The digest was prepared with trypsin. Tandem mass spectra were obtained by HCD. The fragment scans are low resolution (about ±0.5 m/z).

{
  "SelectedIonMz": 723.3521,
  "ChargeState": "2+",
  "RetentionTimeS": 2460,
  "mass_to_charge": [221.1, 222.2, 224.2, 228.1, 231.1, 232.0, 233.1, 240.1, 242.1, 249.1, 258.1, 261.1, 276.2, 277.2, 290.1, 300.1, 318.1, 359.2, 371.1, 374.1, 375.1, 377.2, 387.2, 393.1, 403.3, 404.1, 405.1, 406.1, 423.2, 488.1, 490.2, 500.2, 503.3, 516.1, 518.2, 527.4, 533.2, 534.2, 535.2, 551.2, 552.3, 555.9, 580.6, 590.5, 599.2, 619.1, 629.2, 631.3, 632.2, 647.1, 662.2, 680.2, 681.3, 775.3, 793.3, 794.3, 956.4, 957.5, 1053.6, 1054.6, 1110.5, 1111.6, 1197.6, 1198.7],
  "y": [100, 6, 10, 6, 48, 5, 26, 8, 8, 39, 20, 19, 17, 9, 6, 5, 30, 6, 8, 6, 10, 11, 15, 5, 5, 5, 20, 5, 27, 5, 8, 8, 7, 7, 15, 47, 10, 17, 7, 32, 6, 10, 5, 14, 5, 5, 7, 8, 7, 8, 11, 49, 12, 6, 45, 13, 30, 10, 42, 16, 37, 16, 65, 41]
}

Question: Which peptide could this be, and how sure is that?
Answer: FTSGPYLEQFEK, very high

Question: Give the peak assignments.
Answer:
221.1  a2
231.1  b2-H2O
249.1  b2
258.1  y2-H2O
276.2  y2
318.1  b3-H2O
375.1  b4-H2O
393.1  b4
405.1  y3-H2O
423.2  y3
490.2  b5
527.4  y8^2+
533.2  y4-H2O
534.2  y4-NH3
535.2  y4-NH3 M+1
551.2  y4
552.3  y4 M+1
555.9  y9^2+
590.5  y10-H2O^2+
599.2  y10^2+
662.2  y5-H2O
680.2  y5
681.3  y5 M+1
775.3  y6-H2O
793.3  y6
794.3  y6 M+1
956.4  y7
957.5  y7 M+1
1053.6  y8
1054.6  y8 M+1
1110.5  y9
1111.6  y9 M+1
1197.6  y10
1198.7  y10 M+1

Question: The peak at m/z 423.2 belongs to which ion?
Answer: The identity of the m/z 423.2 peak is y3: the last 3 residues (FEK), charge 1+.

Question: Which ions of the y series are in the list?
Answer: y2, y3, y4, y5, y6, y7, y8, y9 and y10.